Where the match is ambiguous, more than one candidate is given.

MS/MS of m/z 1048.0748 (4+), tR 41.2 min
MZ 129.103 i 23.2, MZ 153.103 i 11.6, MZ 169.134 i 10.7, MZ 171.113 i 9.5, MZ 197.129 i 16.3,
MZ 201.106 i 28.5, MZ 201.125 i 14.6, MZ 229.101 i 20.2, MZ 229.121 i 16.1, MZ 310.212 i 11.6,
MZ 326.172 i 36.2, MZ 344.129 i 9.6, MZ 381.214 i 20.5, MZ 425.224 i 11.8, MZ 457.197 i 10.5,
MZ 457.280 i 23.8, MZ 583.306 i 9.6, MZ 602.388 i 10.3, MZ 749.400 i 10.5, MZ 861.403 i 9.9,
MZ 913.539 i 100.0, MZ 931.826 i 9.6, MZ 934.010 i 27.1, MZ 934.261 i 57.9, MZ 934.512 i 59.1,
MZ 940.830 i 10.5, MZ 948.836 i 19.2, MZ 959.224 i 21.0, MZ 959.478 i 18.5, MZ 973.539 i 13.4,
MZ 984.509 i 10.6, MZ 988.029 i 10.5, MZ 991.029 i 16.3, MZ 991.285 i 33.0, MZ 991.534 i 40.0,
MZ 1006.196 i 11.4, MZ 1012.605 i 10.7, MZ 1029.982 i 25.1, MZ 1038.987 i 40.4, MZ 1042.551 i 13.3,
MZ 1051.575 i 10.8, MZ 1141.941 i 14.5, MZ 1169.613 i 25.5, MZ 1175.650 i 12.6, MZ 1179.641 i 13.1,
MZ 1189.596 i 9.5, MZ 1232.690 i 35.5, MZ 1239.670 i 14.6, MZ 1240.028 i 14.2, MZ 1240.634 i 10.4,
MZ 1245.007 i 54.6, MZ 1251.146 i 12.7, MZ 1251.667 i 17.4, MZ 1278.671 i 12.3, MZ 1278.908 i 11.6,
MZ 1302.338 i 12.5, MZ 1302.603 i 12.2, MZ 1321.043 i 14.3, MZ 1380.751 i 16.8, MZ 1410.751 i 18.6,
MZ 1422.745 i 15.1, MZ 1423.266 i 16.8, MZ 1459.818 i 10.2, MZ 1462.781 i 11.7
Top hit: IDPMPVITGDVKYPSDLNEKFEKLNIGYVPVDALSIAK
Estimated probability: 90%
Precursor error: +15.1 ppm | Species: Methanococcus maripaludis
Ions assigned: y1-H2O at 129.103, a2 at 201.125, b2 at 229.121, int. PVI at 310.212, b3 at 326.172, int. DPM at 344.129, int. PMPV at 425.224, y9^2 at 457.280, int. PVITGD at 583.306, y6 at 602.388, y9 at 913.539, b25^3 at 948.836, y36^4 at 991.029, y36^4 M+1 at 991.285, y36^4 M+2 at 991.534, y10 at 1012.605, y31^3 at 1141.941, y32^3 at 1179.641, y12 at 1232.690, y34^3 at 1245.007, y36^3 at 1321.043, y25^2 at 1380.751, b25^2 at 1422.745, y14 at 1459.818

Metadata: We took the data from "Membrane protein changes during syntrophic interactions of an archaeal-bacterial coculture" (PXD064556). Species listed for the study: Nitratidesulfovibrio vulgaris str. Hildenborough and Methanococcus maripaludis S2. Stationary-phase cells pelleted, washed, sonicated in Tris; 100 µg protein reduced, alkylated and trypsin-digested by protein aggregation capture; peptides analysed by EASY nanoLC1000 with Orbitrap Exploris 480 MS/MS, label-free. Recorded for this sample: treatment: monoculture; material: whole cells; medium: CCMA medium, anaerobic, 37 °C; time: stationary phase. Cleaved with trypsin. The mass spectrometer used was Orbitrap Exploris 480, with HCD as the fragmentation method.